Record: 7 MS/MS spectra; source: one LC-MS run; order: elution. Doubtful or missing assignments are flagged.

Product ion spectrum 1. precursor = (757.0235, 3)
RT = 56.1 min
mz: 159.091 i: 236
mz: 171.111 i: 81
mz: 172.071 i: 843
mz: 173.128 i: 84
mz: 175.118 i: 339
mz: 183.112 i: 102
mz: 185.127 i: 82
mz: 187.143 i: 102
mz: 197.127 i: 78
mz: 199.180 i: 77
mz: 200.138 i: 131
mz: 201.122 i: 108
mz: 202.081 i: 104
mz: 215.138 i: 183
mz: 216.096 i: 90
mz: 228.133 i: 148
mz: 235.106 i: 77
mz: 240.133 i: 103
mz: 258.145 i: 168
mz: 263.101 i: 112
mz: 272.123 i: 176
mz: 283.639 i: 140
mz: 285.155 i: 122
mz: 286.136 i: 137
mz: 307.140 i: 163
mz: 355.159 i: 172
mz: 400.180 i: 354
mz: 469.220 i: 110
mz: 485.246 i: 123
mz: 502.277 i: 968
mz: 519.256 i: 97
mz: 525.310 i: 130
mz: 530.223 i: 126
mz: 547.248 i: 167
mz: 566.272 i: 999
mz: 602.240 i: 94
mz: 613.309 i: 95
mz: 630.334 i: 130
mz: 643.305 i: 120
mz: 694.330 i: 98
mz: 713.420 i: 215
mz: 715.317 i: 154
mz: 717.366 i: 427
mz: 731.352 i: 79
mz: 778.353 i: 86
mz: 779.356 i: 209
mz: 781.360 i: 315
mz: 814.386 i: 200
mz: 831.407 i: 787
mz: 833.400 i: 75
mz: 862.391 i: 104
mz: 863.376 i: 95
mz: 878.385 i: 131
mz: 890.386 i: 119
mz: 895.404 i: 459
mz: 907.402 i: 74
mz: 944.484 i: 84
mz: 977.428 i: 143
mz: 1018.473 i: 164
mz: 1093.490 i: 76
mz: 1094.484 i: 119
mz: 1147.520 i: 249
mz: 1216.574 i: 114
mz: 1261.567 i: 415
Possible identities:
  (+57.02)-GGLDFLKDDENINSQPFM(+15.99)R: 0.70
  other: 0.30
Identified fragments:
mz: 159.091 i: 236 label: n/a
mz: 171.111 i: 81 label: int GL
mz: 172.071 i: 843 label: b2
mz: 173.128 i: 84 label: n/a
mz: 175.118 i: 339 label: y1
mz: 183.112 i: 102 label: n/a
mz: 185.127 i: 82 label: n/a
mz: 187.143 i: 102 label: n/a
mz: 197.127 i: 78 label: n/a
mz: 199.180 i: 77 label: n/a
mz: 200.138 i: 131 label: int NI-28
mz: 201.122 i: 108 label: n/a
mz: 202.081 i: 104 label: int NS
mz: 215.138 i: 183 label: n/a
mz: 216.096 i: 90 label: int SQ
mz: 228.133 i: 148 label: int NI
mz: 235.106 i: 77 label: int DF-28
mz: 240.133 i: 103 label: n/a
mz: 258.145 i: 168 label: n/a
mz: 263.101 i: 112 label: int DF
mz: 272.123 i: 176 label: n/a
mz: 283.639 i: 140 label: y4^2+
mz: 285.155 i: 122 label: b3
mz: 286.136 i: 137 label: int GLD
mz: 307.140 i: 163 label: n/a
mz: 355.159 i: 172 label: n/a
mz: 400.180 i: 354 label: b4
mz: 469.220 i: 110 label: y3
mz: 485.246 i: 123 label: n/a
mz: 502.277 i: 968 label: y4-64
mz: 519.256 i: 97 label: a5
mz: 525.310 i: 130 label: n/a
mz: 530.223 i: 126 label: n/a
mz: 547.248 i: 167 label: b5
mz: 566.272 i: 999 label: y4
mz: 602.240 i: 94 label: n/a
mz: 613.309 i: 95 label: n/a
mz: 630.334 i: 130 label: y5-64
mz: 643.305 i: 120 label: n/a
mz: 694.330 i: 98 label: y5
mz: 713.420 i: 215 label: n/a
mz: 715.317 i: 154 label: n/a
mz: 717.366 i: 427 label: y6-64
mz: 731.352 i: 79 label: n/a
mz: 778.353 i: 86 label: n/a
mz: 779.356 i: 209 label: b14-18^2+
mz: 781.360 i: 315 label: y6
mz: 814.386 i: 200 label: n/a
mz: 831.407 i: 787 label: y7-64
mz: 833.400 i: 75 label: n/a
mz: 862.391 i: 104 label: n/a
mz: 863.376 i: 95 label: n/a
mz: 878.385 i: 131 label: y7-17
mz: 890.386 i: 119 label: n/a
mz: 895.404 i: 459 label: y7
mz: 907.402 i: 74 label: n/a
mz: 944.484 i: 84 label: y8-64
mz: 977.428 i: 143 label: n/a
mz: 1018.473 i: 164 label: b9
mz: 1093.490 i: 76 label: n/a
mz: 1094.484 i: 119 label: n/a
mz: 1147.520 i: 249 label: b10
mz: 1216.574 i: 114 label: n/a
mz: 1261.567 i: 415 label: b11

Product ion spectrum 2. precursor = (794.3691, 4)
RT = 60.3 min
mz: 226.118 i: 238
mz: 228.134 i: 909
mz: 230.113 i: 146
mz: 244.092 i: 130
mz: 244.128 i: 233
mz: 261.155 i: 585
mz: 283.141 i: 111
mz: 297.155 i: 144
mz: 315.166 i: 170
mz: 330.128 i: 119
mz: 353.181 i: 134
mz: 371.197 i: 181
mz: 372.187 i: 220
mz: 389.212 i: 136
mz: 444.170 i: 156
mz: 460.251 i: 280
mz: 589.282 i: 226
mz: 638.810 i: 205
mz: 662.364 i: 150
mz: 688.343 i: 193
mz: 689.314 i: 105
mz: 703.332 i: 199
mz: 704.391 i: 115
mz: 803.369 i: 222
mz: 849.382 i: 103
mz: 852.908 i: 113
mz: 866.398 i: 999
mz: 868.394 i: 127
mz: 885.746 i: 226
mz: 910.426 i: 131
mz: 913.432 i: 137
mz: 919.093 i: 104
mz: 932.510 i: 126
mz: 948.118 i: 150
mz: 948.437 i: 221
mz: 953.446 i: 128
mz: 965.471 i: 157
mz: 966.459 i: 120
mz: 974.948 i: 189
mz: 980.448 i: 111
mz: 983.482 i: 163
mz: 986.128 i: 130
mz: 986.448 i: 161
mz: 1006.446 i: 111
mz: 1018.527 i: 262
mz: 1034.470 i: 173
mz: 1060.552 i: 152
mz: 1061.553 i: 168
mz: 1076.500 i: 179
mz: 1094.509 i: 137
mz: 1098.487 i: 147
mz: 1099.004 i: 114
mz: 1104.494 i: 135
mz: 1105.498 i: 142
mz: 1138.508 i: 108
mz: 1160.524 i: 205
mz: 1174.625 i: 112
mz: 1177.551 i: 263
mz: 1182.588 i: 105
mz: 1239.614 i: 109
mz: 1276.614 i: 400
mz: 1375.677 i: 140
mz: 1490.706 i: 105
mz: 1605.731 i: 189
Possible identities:
  INSTGTDGKETFNVD(+57.02)DVVMEVYNEAQNK: 0.10
  INSTGTDGKETFNVDD(+57.02)VVMEVYNEAQNK: 0.10
  INSTGTDGKE(+57.02)TFNVDDVVMEVYNEAQNK: 0.10
  other: 0.70
Identified fragments (best match):
mz: 226.118 i: 238 label: n/a
mz: 228.134 i: 909 label: b2
mz: 230.113 i: 146 label: n/a
mz: 244.092 i: 130 label: int NE
mz: 244.128 i: 233 label: y2-17
mz: 261.155 i: 585 label: y2
mz: 283.141 i: 111 label: n/a
mz: 297.155 i: 144 label: b3-18
mz: 315.166 i: 170 label: b3
mz: 330.128 i: 119 label: n/a
mz: 353.181 i: 134 label: n/a
mz: 371.197 i: 181 label: n/a
mz: 372.187 i: 220 label: y3-17
mz: 389.212 i: 136 label: y3
mz: 444.170 i: 156 label: n/a
mz: 460.251 i: 280 label: y4
mz: 589.282 i: 226 label: n/a
mz: 638.810 i: 205 label: n/a
mz: 662.364 i: 150 label: n/a
mz: 688.343 i: 193 label: n/a
mz: 689.314 i: 105 label: b7
mz: 703.332 i: 199 label: y6
mz: 704.391 i: 115 label: n/a
mz: 803.369 i: 222 label: n/a
mz: 849.382 i: 103 label: n/a
mz: 852.908 i: 113 label: n/a
mz: 866.398 i: 999 label: y7
mz: 868.394 i: 127 label: n/a
mz: 885.746 i: 226 label: n/a
mz: 910.426 i: 131 label: n/a
mz: 913.432 i: 137 label: n/a
mz: 919.093 i: 104 label: n/a
mz: 932.510 i: 126 label: n/a
mz: 948.118 i: 150 label: n/a
mz: 948.437 i: 221 label: y8-17
mz: 953.446 i: 128 label: n/a
mz: 965.471 i: 157 label: y8
mz: 966.459 i: 120 label: b18-18^2+
mz: 974.948 i: 189 label: n/a
mz: 980.448 i: 111 label: n/a
mz: 983.482 i: 163 label: n/a
mz: 986.128 i: 130 label: n/a
mz: 986.448 i: 161 label: b10-17
mz: 1006.446 i: 111 label: n/a
mz: 1018.527 i: 262 label: n/a
mz: 1034.470 i: 173 label: n/a
mz: 1060.552 i: 152 label: n/a
mz: 1061.553 i: 168 label: n/a
mz: 1076.500 i: 179 label: y9-18
mz: 1094.509 i: 137 label: y9
mz: 1098.487 i: 147 label: n/a
mz: 1099.004 i: 114 label: n/a
mz: 1104.494 i: 135 label: n/a
mz: 1105.498 i: 142 label: b20^2+
mz: 1138.508 i: 108 label: n/a
mz: 1160.524 i: 205 label: n/a
mz: 1174.625 i: 112 label: n/a
mz: 1177.551 i: 263 label: n/a
mz: 1182.588 i: 105 label: n/a
mz: 1239.614 i: 109 label: n/a
mz: 1276.614 i: 400 label: n/a
mz: 1375.677 i: 140 label: n/a
mz: 1490.706 i: 105 label: n/a
mz: 1605.731 i: 189 label: n/a

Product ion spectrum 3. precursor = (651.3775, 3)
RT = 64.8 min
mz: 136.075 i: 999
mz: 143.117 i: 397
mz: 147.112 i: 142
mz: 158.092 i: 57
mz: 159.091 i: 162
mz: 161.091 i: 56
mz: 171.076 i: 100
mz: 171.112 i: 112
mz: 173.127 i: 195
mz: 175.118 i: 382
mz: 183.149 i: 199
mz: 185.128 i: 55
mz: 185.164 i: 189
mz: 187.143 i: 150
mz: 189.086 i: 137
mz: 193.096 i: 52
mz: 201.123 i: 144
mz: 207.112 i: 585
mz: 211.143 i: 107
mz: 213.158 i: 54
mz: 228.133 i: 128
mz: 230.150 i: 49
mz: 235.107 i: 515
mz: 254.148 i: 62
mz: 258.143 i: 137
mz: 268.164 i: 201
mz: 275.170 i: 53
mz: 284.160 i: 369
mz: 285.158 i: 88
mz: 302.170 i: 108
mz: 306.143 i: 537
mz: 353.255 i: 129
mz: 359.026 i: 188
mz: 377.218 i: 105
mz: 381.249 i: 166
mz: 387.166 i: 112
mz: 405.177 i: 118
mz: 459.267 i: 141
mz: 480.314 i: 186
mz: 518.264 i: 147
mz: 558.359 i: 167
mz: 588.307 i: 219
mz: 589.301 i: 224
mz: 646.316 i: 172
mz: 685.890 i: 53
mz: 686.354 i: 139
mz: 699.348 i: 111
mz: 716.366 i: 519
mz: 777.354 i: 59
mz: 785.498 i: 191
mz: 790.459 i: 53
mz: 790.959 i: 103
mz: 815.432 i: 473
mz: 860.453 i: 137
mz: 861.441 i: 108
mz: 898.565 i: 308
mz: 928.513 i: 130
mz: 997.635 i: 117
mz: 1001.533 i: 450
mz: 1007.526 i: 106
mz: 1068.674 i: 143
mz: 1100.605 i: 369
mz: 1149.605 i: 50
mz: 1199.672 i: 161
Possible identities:
  STLAPLGLVVGAD(+57.02)ELVGKR: 0.15
  STLAPLGLVVGADE(+57.02)LVGKR: 0.15
  other: 0.70
Identified fragments (best match):
mz: 136.075 i: 999 label: n/a
mz: 143.117 i: 397 label: n/a
mz: 147.112 i: 142 label: n/a
mz: 158.092 i: 57 label: y1-17
mz: 159.091 i: 162 label: n/a
mz: 161.091 i: 56 label: a2
mz: 171.076 i: 100 label: b2-18
mz: 171.112 i: 112 label: n/a
mz: 173.127 i: 195 label: n/a
mz: 175.118 i: 382 label: y1
mz: 183.149 i: 199 label: n/a
mz: 185.128 i: 55 label: n/a
mz: 185.164 i: 189 label: n/a
mz: 187.143 i: 150 label: n/a
mz: 189.086 i: 137 label: b2
mz: 193.096 i: 52 label: n/a
mz: 201.123 i: 144 label: n/a
mz: 207.112 i: 585 label: n/a
mz: 211.143 i: 107 label: n/a
mz: 213.158 i: 54 label: n/a
mz: 228.133 i: 128 label: n/a
mz: 230.150 i: 49 label: n/a
mz: 235.107 i: 515 label: n/a
mz: 254.148 i: 62 label: n/a
mz: 258.143 i: 137 label: n/a
mz: 268.164 i: 201 label: n/a
mz: 275.170 i: 53 label: n/a
mz: 284.160 i: 369 label: b3-18
mz: 285.158 i: 88 label: n/a
mz: 302.170 i: 108 label: b3
mz: 306.143 i: 537 label: n/a
mz: 353.255 i: 129 label: n/a
mz: 359.026 i: 188 label: n/a
mz: 377.218 i: 105 label: n/a
mz: 381.249 i: 166 label: n/a
mz: 387.166 i: 112 label: n/a
mz: 405.177 i: 118 label: n/a
mz: 459.267 i: 141 label: n/a
mz: 480.314 i: 186 label: n/a
mz: 518.264 i: 147 label: n/a
mz: 558.359 i: 167 label: n/a
mz: 588.307 i: 219 label: n/a
mz: 589.301 i: 224 label: n/a
mz: 646.316 i: 172 label: n/a
mz: 685.890 i: 53 label: n/a
mz: 686.354 i: 139 label: n/a
mz: 699.348 i: 111 label: n/a
mz: 716.366 i: 519 label: n/a
mz: 777.354 i: 59 label: n/a
mz: 785.498 i: 191 label: n/a
mz: 790.459 i: 53 label: y15^2+
mz: 790.959 i: 103 label: n/a
mz: 815.432 i: 473 label: n/a
mz: 860.453 i: 137 label: n/a
mz: 861.441 i: 108 label: n/a
mz: 898.565 i: 308 label: n/a
mz: 928.513 i: 130 label: n/a
mz: 997.635 i: 117 label: n/a
mz: 1001.533 i: 450 label: y9
mz: 1007.526 i: 106 label: n/a
mz: 1068.674 i: 143 label: n/a
mz: 1100.605 i: 369 label: y10
mz: 1149.605 i: 50 label: n/a
mz: 1199.672 i: 161 label: y11

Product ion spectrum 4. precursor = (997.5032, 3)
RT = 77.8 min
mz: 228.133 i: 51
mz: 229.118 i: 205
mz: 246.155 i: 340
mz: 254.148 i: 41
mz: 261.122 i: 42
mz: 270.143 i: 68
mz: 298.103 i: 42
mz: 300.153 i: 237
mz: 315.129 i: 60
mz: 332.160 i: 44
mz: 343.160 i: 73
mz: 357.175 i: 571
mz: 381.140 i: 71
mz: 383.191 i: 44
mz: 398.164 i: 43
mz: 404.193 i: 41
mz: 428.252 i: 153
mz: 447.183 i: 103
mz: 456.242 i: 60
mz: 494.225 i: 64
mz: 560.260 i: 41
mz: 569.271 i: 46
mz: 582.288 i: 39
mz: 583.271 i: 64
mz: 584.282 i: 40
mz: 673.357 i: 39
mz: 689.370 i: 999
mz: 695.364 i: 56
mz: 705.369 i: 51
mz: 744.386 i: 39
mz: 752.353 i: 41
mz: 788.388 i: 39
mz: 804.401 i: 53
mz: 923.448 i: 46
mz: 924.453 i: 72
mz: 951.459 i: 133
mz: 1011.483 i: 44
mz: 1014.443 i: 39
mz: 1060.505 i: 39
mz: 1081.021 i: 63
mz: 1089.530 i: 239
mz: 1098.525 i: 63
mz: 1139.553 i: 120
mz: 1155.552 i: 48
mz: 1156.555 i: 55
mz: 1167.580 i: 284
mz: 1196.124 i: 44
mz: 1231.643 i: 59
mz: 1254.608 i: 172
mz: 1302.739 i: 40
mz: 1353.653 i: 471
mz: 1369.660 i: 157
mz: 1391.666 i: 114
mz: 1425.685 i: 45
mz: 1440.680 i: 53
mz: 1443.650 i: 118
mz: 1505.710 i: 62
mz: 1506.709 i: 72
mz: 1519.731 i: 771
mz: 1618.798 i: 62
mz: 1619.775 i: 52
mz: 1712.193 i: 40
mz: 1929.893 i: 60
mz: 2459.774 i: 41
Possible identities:
  QGETLALVPYADLIN(+0.98)HSPFSQAYIDAR: 0.35
  QGETLALVPYADLINHSPFSQAYIDAR as its M+1 isotope: 0.10
  other: 0.55
Identified fragments (best match):
mz: 228.133 i: 51 label: n/a
mz: 229.118 i: 205 label: n/a
mz: 246.155 i: 340 label: y2
mz: 254.148 i: 41 label: n/a
mz: 261.122 i: 42 label: n/a
mz: 270.143 i: 68 label: n/a
mz: 298.103 i: 42 label: b3-17
mz: 300.153 i: 237 label: int ADL
mz: 315.129 i: 60 label: b3
mz: 332.160 i: 44 label: int PYA
mz: 343.160 i: 73 label: n/a
mz: 357.175 i: 571 label: n/a
mz: 381.140 i: 71 label: n/a
mz: 383.191 i: 44 label: n/a
mz: 398.164 i: 43 label: b4-18
mz: 404.193 i: 41 label: n/a
mz: 428.252 i: 153 label: n/a
mz: 447.183 i: 103 label: int PYAD
mz: 456.242 i: 60 label: n/a
mz: 494.225 i: 64 label: n/a
mz: 560.260 i: 41 label: n/a
mz: 569.271 i: 46 label: n/a
mz: 582.288 i: 39 label: b6-18
mz: 583.271 i: 64 label: b6-17
mz: 584.282 i: 40 label: y10^2+
mz: 673.357 i: 39 label: int PYADLI
mz: 689.370 i: 999 label: n/a
mz: 695.364 i: 56 label: b7-18
mz: 705.369 i: 51 label: n/a
mz: 744.386 i: 39 label: n/a
mz: 752.353 i: 41 label: n/a
mz: 788.388 i: 39 label: n/a
mz: 804.401 i: 53 label: n/a
mz: 923.448 i: 46 label: y8
mz: 924.453 i: 72 label: y16^2+
mz: 951.459 i: 133 label: y17-17^2+
mz: 1011.483 i: 44 label: n/a
mz: 1014.443 i: 39 label: n/a
mz: 1060.505 i: 39 label: n/a
mz: 1081.021 i: 63 label: y19-18^2+
mz: 1089.530 i: 239 label: n/a
mz: 1098.525 i: 63 label: n/a
mz: 1139.553 i: 120 label: y20^2+
mz: 1155.552 i: 48 label: n/a
mz: 1156.555 i: 55 label: n/a
mz: 1167.580 i: 284 label: y10
mz: 1196.124 i: 44 label: y21^2+
mz: 1231.643 i: 59 label: y22^2+
mz: 1254.608 i: 172 label: y11
mz: 1302.739 i: 40 label: n/a
mz: 1353.653 i: 471 label: n/a
mz: 1369.660 i: 157 label: n/a
mz: 1391.666 i: 114 label: y12
mz: 1425.685 i: 45 label: n/a
mz: 1440.680 i: 53 label: n/a
mz: 1443.650 i: 118 label: n/a
mz: 1505.710 i: 62 label: n/a
mz: 1506.709 i: 72 label: y13
mz: 1519.731 i: 771 label: n/a
mz: 1618.798 i: 62 label: n/a
mz: 1619.775 i: 52 label: y14
mz: 1712.193 i: 40 label: n/a
mz: 1929.893 i: 60 label: n/a
mz: 2459.774 i: 41 label: n/a

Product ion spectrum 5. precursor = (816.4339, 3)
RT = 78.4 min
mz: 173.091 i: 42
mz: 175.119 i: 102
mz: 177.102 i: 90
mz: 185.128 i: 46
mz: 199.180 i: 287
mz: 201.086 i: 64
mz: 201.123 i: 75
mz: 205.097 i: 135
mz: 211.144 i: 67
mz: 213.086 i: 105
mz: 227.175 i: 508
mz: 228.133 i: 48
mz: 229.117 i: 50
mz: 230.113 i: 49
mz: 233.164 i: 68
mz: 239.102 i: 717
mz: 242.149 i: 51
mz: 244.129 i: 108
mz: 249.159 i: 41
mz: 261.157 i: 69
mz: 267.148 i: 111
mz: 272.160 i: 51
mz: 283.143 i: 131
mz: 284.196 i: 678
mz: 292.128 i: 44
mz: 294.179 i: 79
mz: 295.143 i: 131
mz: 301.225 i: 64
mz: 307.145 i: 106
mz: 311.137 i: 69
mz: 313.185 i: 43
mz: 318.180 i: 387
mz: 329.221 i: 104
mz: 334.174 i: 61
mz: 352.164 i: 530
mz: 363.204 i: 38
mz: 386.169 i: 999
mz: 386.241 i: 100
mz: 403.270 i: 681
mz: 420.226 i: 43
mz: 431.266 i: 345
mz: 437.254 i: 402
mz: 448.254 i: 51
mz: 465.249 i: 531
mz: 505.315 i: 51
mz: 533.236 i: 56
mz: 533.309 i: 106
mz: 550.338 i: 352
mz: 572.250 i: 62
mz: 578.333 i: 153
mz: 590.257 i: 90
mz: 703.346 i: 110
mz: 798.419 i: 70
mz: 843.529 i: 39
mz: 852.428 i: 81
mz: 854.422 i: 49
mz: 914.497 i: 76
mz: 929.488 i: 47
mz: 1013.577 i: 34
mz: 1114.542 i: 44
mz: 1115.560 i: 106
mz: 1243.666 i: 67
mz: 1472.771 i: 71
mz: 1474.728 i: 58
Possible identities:
  AALGYIASN(+0.98)LTQTEVGHLAELFK: 0.25
  AALGYIASNLTQTEVGHLAELFK as its M+1 isotope: 0.15
  other: 0.60
Identified fragments (best match):
mz: 173.091 i: 42 label: n/a
mz: 175.119 i: 102 label: n/a
mz: 177.102 i: 90 label: n/a
mz: 185.128 i: 46 label: n/a
mz: 199.180 i: 287 label: n/a
mz: 201.086 i: 64 label: n/a
mz: 201.123 i: 75 label: n/a
mz: 205.097 i: 135 label: n/a
mz: 211.144 i: 67 label: n/a
mz: 213.086 i: 105 label: n/a
mz: 227.175 i: 508 label: n/a
mz: 228.133 i: 48 label: n/a
mz: 229.117 i: 50 label: n/a
mz: 230.113 i: 49 label: n/a
mz: 233.164 i: 68 label: n/a
mz: 239.102 i: 717 label: n/a
mz: 242.149 i: 51 label: n/a
mz: 244.129 i: 108 label: n/a
mz: 249.159 i: 41 label: n/a
mz: 261.157 i: 69 label: n/a
mz: 267.148 i: 111 label: n/a
mz: 272.160 i: 51 label: n/a
mz: 283.143 i: 131 label: n/a
mz: 284.196 i: 678 label: n/a
mz: 292.128 i: 44 label: n/a
mz: 294.179 i: 79 label: y2
mz: 295.143 i: 131 label: n/a
mz: 301.225 i: 64 label: n/a
mz: 307.145 i: 106 label: n/a
mz: 311.137 i: 69 label: n/a
mz: 313.185 i: 43 label: b4
mz: 318.180 i: 387 label: n/a
mz: 329.221 i: 104 label: n/a
mz: 334.174 i: 61 label: n/a
mz: 352.164 i: 530 label: n/a
mz: 363.204 i: 38 label: n/a
mz: 386.169 i: 999 label: n/a
mz: 386.241 i: 100 label: n/a
mz: 403.270 i: 681 label: n/a
mz: 420.226 i: 43 label: n/a
mz: 431.266 i: 345 label: n/a
mz: 437.254 i: 402 label: n/a
mz: 448.254 i: 51 label: n/a
mz: 465.249 i: 531 label: n/a
mz: 505.315 i: 51 label: n/a
mz: 533.236 i: 56 label: n/a
mz: 533.309 i: 106 label: n/a
mz: 550.338 i: 352 label: n/a
mz: 572.250 i: 62 label: n/a
mz: 578.333 i: 153 label: n/a
mz: 590.257 i: 90 label: n/a
mz: 703.346 i: 110 label: n/a
mz: 798.419 i: 70 label: n/a
mz: 843.529 i: 39 label: n/a
mz: 852.428 i: 81 label: n/a
mz: 854.422 i: 49 label: n/a
mz: 914.497 i: 76 label: y8
mz: 929.488 i: 47 label: n/a
mz: 1013.577 i: 34 label: y9
mz: 1114.542 i: 44 label: n/a
mz: 1115.560 i: 106 label: n/a
mz: 1243.666 i: 67 label: y11
mz: 1472.771 i: 71 label: y13
mz: 1474.728 i: 58 label: n/a

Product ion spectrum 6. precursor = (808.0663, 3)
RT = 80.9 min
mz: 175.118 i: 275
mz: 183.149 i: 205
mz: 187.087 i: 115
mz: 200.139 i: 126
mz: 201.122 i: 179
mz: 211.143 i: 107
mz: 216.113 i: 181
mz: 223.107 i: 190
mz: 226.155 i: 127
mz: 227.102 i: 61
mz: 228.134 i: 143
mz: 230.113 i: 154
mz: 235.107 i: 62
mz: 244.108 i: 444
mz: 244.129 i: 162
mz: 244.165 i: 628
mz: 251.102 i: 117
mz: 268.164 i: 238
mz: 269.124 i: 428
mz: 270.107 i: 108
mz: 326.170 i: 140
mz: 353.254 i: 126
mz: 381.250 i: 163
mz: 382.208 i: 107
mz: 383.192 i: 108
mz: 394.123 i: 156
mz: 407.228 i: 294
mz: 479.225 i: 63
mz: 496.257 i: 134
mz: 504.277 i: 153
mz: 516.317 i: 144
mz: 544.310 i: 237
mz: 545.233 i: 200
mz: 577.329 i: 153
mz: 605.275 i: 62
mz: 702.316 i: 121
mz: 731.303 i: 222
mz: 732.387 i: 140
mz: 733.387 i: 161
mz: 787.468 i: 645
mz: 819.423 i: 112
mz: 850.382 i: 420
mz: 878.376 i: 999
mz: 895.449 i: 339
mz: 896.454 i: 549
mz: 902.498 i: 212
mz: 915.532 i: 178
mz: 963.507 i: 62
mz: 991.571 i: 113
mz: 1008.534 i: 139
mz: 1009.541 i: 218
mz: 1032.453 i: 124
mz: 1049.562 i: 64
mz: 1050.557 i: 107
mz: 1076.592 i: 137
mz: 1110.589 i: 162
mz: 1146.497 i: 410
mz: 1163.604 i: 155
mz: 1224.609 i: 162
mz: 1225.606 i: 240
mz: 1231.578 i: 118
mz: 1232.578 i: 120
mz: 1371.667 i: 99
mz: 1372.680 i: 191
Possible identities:
  (+57.02)-TDDRWFPGNLNFDPLGLYPK: 0.55
  TD(+57.02)DRWFPGNLNFDPLGLYPK: 0.10
  TDD(+57.02)RWFPGNLNFDPLGLYPK: 0.10
  other: 0.25
Identified fragments (best match):
mz: 175.118 i: 275 label: n/a
mz: 183.149 i: 205 label: n/a
mz: 187.087 i: 115 label: n/a
mz: 200.139 i: 126 label: n/a
mz: 201.122 i: 179 label: n/a
mz: 211.143 i: 107 label: n/a
mz: 216.113 i: 181 label: n/a
mz: 223.107 i: 190 label: n/a
mz: 226.155 i: 127 label: y2-18
mz: 227.102 i: 61 label: n/a
mz: 228.134 i: 143 label: n/a
mz: 230.113 i: 154 label: n/a
mz: 235.107 i: 62 label: n/a
mz: 244.108 i: 444 label: n/a
mz: 244.129 i: 162 label: n/a
mz: 244.165 i: 628 label: y2
mz: 251.102 i: 117 label: n/a
mz: 268.164 i: 238 label: int PLG
mz: 269.124 i: 428 label: int PGN
mz: 270.107 i: 108 label: n/a
mz: 326.170 i: 140 label: int DPL
mz: 353.254 i: 126 label: n/a
mz: 381.250 i: 163 label: int PLGL
mz: 382.208 i: 107 label: int PGNL
mz: 383.192 i: 108 label: int DPLG
mz: 394.123 i: 156 label: n/a
mz: 407.228 i: 294 label: y3
mz: 479.225 i: 63 label: n/a
mz: 496.257 i: 134 label: n/a
mz: 504.277 i: 153 label: n/a
mz: 516.317 i: 144 label: n/a
mz: 544.310 i: 237 label: int PLGLY
mz: 545.233 i: 200 label: b4
mz: 577.329 i: 153 label: y5
mz: 605.275 i: 62 label: n/a
mz: 702.316 i: 121 label: n/a
mz: 731.303 i: 222 label: b5
mz: 732.387 i: 140 label: n/a
mz: 733.387 i: 161 label: n/a
mz: 787.468 i: 645 label: y7
mz: 819.423 i: 112 label: n/a
mz: 850.382 i: 420 label: a6
mz: 878.376 i: 999 label: b6
mz: 895.449 i: 339 label: n/a
mz: 896.454 i: 549 label: n/a
mz: 902.498 i: 212 label: y8
mz: 915.532 i: 178 label: n/a
mz: 963.507 i: 62 label: n/a
mz: 991.571 i: 113 label: n/a
mz: 1008.534 i: 139 label: y17-18^2+
mz: 1009.541 i: 218 label: n/a
mz: 1032.453 i: 124 label: b8
mz: 1049.562 i: 64 label: y9
mz: 1050.557 i: 107 label: n/a
mz: 1076.592 i: 137 label: n/a
mz: 1110.589 i: 162 label: n/a
mz: 1146.497 i: 410 label: b9
mz: 1163.604 i: 155 label: y10
mz: 1224.609 i: 162 label: n/a
mz: 1225.606 i: 240 label: n/a
mz: 1231.578 i: 118 label: n/a
mz: 1232.578 i: 120 label: n/a
mz: 1371.667 i: 99 label: n/a
mz: 1372.680 i: 191 label: n/a

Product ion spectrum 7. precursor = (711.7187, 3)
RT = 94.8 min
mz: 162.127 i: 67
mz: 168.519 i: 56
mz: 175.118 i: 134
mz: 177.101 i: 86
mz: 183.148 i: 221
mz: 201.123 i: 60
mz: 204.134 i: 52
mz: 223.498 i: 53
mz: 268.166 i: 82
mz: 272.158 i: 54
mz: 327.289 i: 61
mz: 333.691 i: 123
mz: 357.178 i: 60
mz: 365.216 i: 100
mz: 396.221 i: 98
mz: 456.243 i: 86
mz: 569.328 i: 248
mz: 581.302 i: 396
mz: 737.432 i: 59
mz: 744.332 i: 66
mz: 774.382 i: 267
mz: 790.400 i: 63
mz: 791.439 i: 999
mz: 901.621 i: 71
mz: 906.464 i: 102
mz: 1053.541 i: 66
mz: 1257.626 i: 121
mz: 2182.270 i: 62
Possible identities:
  (+57.02)-EIGVLPPIGFFDPLGFTTR: 0.65
  E(+57.02)IGVLPPIGFFDPLGFTTR: 0.10
  other: 0.25
Identified fragments (best match):
mz: 162.127 i: 67 label: n/a
mz: 168.519 i: 56 label: n/a
mz: 175.118 i: 134 label: y1
mz: 177.101 i: 86 label: n/a
mz: 183.148 i: 221 label: n/a
mz: 201.123 i: 60 label: n/a
mz: 204.134 i: 52 label: n/a
mz: 223.498 i: 53 label: n/a
mz: 268.166 i: 82 label: int PIG
mz: 272.158 i: 54 label: a2
mz: 327.289 i: 61 label: n/a
mz: 333.691 i: 123 label: n/a
mz: 357.178 i: 60 label: b3
mz: 365.216 i: 100 label: int PPIG
mz: 396.221 i: 98 label: y7^2+
mz: 456.243 i: 86 label: b4
mz: 569.328 i: 248 label: b5
mz: 581.302 i: 396 label: y5
mz: 737.432 i: 59 label: n/a
mz: 744.332 i: 66 label: n/a
mz: 774.382 i: 267 label: n/a
mz: 790.400 i: 63 label: n/a
mz: 791.439 i: 999 label: y7
mz: 901.621 i: 71 label: n/a
mz: 906.464 i: 102 label: y8
mz: 1053.541 i: 66 label: y9
mz: 1257.626 i: 121 label: y11
mz: 2182.270 i: 62 label: n/a

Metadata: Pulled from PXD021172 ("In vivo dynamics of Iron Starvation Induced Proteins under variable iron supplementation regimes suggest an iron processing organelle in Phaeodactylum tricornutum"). Organism: Phaeodactylum tricornutum. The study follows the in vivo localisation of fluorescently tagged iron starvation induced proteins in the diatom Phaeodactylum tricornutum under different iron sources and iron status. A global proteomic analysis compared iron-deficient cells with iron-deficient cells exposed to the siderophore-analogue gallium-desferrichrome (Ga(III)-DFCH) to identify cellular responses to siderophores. Cells grown in Mf medium, then 3 days iron-deficient ± 1 µM Ga(III)-DFCH; sonication with digitonin, acetone precipitation, trypsin digestion, ZipTip desalting; nanoLC C18 50 cm, 2 h gradient, Q Exactive Plus, HCD Top20 DDA. Conditions of this sample: material: cells. The sample was digested using trypsin. MS instrument: Q Exactive Plus.